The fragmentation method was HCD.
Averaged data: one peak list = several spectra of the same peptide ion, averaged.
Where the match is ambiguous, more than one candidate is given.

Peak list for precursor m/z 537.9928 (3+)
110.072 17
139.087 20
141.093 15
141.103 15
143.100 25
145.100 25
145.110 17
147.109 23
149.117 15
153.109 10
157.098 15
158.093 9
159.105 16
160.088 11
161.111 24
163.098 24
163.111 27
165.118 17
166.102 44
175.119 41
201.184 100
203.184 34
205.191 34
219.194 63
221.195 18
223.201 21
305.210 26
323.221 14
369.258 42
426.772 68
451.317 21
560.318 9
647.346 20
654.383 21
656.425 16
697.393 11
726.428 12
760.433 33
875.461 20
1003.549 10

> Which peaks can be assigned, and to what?
158.09 y1-17, 175.12 y1, 305.21 intact tag, 369.26 b1^2, 426.77 b2^2, 560.32 y5, 647.35 y6, 654.38 b7-17^2, 760.43 y7, 875.46 y8

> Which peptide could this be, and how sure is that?
[iTRAQ8plex]-K[iTRAQ8plex]DISSANLR (0.99)

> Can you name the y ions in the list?
y1, y5, y6, y7 and y8.